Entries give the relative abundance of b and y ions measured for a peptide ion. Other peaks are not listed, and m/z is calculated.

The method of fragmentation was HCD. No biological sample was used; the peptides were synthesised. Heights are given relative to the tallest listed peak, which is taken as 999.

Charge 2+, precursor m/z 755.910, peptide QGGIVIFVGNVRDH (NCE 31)
> pic 156.0768 / 270 (y1)
> pic 186.0873 / 150 (b2)
> pic 243.1088 / 290 (b3)
> pic 271.1037 / 40 (y2)
> pic 356.1928 / 390 (b4)
> pic 398.7067 / 20 (y7++)
> pic 427.2048 / 50 (y3)
> pic 455.2613 / 230 (b5)
> pic 472.2408 / 40 (y8++)
> pic 526.2732 / 40 (y4)
> pic 528.7829 / 60 (y9++)
> pic 568.3453 / 50 (b6)
> pic 578.3171 / 40 (y10++)
> pic 640.3162 / 80 (y5)
> pic 663.3699 / 30 (y12++)
> pic 678.3751 / 110 (b13++)
> pic 691.8806 / 20 (y13++)
> pic 697.3376 / 649 (y6)
> pic 715.4138 / 30 (b7)
> pic 796.4060 / 450 (y7)
> pic 814.4822 / 30 (b8)
> pic 943.4744 / 999 (y8)
> pic 1056.5585 / 709 (y9)
> pic 1155.6270 / 460 (y10)
> pic 1240.7161 / 10 (b12)
> pic 1268.7109 / 30 (y11)
> pic 1325.7324 / 40 (y12)
> pic 1355.7430 / 40 (b13)
> pic 1382.7539 / 10 (y13)

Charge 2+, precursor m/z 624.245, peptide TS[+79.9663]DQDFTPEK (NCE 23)
> pic 147.1128 / 140 (y1)
> pic 269.0533 / 90 (b2)
> pic 276.1554 / 40 (y2)
> pic 373.2082 / 999 (y3)
> pic 384.0803 / 30 (b3)
> pic 432.7085 / 20 (y7++)
> pic 474.2558 / 410 (y4)
> pic 512.1389 / 30 (b4)
> pic 621.3243 / 270 (y5)
> pic 627.1658 / 60 (b5)
> pic 736.3512 / 350 (y6)
> pic 774.2342 / 50 (b6)
> pic 864.4098 / 200 (y7)
> pic 875.2819 / 80 (b7)
> pic 979.4367 / 160 (y8)
> pic 1146.4351 / 50 (y9)

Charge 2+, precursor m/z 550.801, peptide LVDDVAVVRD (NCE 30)
> pic 134.0448 / 40 (y1)
> pic 213.1598 / 280 (b2)
> pic 290.1459 / 50 (y2)
> pic 328.1867 / 70 (b3)
> pic 389.2143 / 100 (y3)
> pic 443.2137 / 130 (b4)
> pic 488.2827 / 120 (y4)
> pic 542.2820 / 30 (b5)
> pic 559.3198 / 410 (y5)
> pic 613.3192 / 10 (b6)
> pic 658.3882 / 180 (y6)
> pic 773.4152 / 170 (y7)
> pic 888.4421 / 999 (y8)
> pic 987.5106 / 100 (y9)

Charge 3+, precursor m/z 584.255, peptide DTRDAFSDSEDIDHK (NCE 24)
> pic 147.1128 / 171 (y1)
> pic 217.0819 / 171 (b2)
> pic 284.1717 / 268 (y2)
> pic 314.1585 / 98 (y5++)
> pic 353.6614 / 61 (b6++)
> pic 378.6798 / 73 (y6++)
> pic 397.1774 / 244 (b7++)
> pic 399.1987 / 183 (y3)
> pic 422.1958 / 694 (y7++)
> pic 454.6909 / 268 (b8++)
> pic 479.7093 / 207 (y8++)
> pic 498.2069 / 146 (b9++)
> pic 512.2827 / 292 (y4)
> pic 523.2253 / 427 (y9++)
> pic 559.2471 / 427 (b5)
> pic 620.2416 / 183 (b11++)
> pic 627.3097 / 902 (y5)
> pic 706.3155 / 999 (b6)
> pic 756.3522 / 402 (y6)
> pic 793.3475 / 317 (b7)
> pic 802.8266 / 85 (b14++)
> pic 843.3843 / 524 (y7)
> pic 908.3745 / 646 (b8)
> pic 958.4113 / 366 (y8)
> pic 995.4065 / 73 (b9)
> pic 1045.4432 / 171 (y9)
> pic 1239.4761 / 73 (b11)

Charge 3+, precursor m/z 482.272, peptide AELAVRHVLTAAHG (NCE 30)
> pic 201.0870 / 759 (b2)
> pic 213.0982 / 20 (y2)
> pic 285.1557 / 10 (y6++)
> pic 389.2219 / 150 (b7++)
> pic 403.2194 / 20 (y8++)
> pic 438.7561 / 140 (b8++)
> pic 456.2201 / 170 (y5)
> pic 481.2700 / 70 (y9++)
> pic 495.2982 / 80 (b9++)
> pic 530.8041 / 320 (y10++)
> pic 566.3227 / 809 (y11++)
> pic 569.3042 / 270 (y6)
> pic 622.8647 / 999 (y12++)
> pic 640.3777 / 100 (b6)
> pic 668.3726 / 50 (y7)
> pic 687.3860 / 260 (y13++)
> pic 777.4366 / 200 (b7)
> pic 805.4315 / 40 (y8)
> pic 876.5050 / 20 (b8)

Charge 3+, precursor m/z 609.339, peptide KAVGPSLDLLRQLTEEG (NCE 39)
> pic 200.1394 / 478 (b2)
> pic 205.0819 / 391 (y2)
> pic 299.2078 / 999 (b3)
> pic 327.2027 / 130 (b7++)
> pic 334.1245 / 87 (y3)
> pic 356.2292 / 652 (b4)
> pic 384.7162 / 43 (b8++)
> pic 435.1722 / 87 (y4)
> pic 453.2820 / 43 (b5)
> pic 540.3140 / 608 (b6)
> pic 575.8508 / 478 (b11++)
> pic 639.8801 / 739 (b12++)
> pic 653.3981 / 217 (b7)
> pic 696.4221 / 478 (b13++)
> pic 746.9459 / 261 (b14++)
> pic 768.4250 / 782 (b8)
> pic 811.4672 / 304 (b15++)
> pic 832.4159 / 217 (y7)
> pic 881.5091 / 261 (b9)
> pic 945.5000 / 130 (y8)
> pic 994.5931 / 87 (b10)
> pic 1058.5841 / 43 (y9)

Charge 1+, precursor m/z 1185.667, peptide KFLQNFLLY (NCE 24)
> pic 517.3133 / 40 (b4)
> pic 631.3562 / 40 (b5)
> pic 778.4246 / 180 (b6)
> pic 797.4192 / 30 (y6)
> pic 891.5087 / 420 (b7)
> pic 910.5033 / 30 (y7)
> pic 1004.5928 / 999 (b8)
> pic 1057.5717 / 30 (y8)

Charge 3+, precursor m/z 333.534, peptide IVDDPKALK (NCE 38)
> pic 147.1128 / 999 (y1)
> pic 213.1598 / 220 (b2)
> pic 230.1681 / 10 (y4++)
> pic 260.1969 / 599 (y2)
> pic 278.6945 / 350 (y5++)
> pic 328.1867 / 60 (b3)
> pic 331.2340 / 939 (y3)
> pic 459.3289 / 549 (y4)
> pic 556.3817 / 470 (y5)
> pic 671.4086 / 20 (y6)
> pic 786.4356 / 30 (y7)

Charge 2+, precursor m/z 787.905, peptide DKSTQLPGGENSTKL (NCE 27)
> pic 244.1292 / 191 (b2)
> pic 260.1969 / 128 (y2)
> pic 331.1612 / 85 (b3)
> pic 361.2445 / 42 (y3)
> pic 432.2089 / 21 (b4)
> pic 448.2766 / 21 (y4)
> pic 560.2675 / 106 (b5)
> pic 562.3195 / 106 (y5)
> pic 673.3515 / 468 (b6)
> pic 722.3574 / 85 (b14++)
> pic 730.3912 / 170 (y14++)
> pic 805.4050 / 85 (y8)
> pic 884.4472 / 85 (b9)
> pic 902.4578 / 999 (y9)
> pic 1013.4898 / 21 (b10)
> pic 1015.5419 / 170 (y10)
> pic 1127.5327 / 42 (b11)
> pic 1143.6005 / 42 (y11)
> pic 1244.6481 / 42 (y12)
> pic 1315.6124 / 42 (b13)
> pic 1331.6802 / 85 (y13)

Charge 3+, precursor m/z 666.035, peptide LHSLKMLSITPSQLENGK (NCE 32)
> pic 147.1128 / 70 (y1)
> pic 204.1343 / 50 (y2)
> pic 251.1503 / 480 (b2)
> pic 318.1772 / 120 (y3)
> pic 338.1823 / 100 (b3)
> pic 412.2466 / 20 (b7++)
> pic 436.7273 / 440 (y8++)
> pic 447.2198 / 110 (y4)
> pic 451.2664 / 50 (b4)
> pic 455.7626 / 40 (b8++)
> pic 487.2511 / 130 (y9++)
> pic 512.3046 / 20 (b9++)
> pic 560.3038 / 150 (y5)
> pic 562.8284 / 40 (b10++)
> pic 579.3613 / 50 (b5)
> pic 688.3624 / 110 (y6)
> pic 710.4018 / 70 (b6)
> pic 823.4858 / 60 (b7)
> pic 872.4472 / 999 (y8)
> pic 910.5179 / 100 (b8)
> pic 973.4949 / 220 (y9)
> pic 1023.6019 / 70 (b9)
> pic 1086.5790 / 40 (y10)
> pic 1124.6497 / 50 (b10)
> pic 1173.6110 / 20 (y11)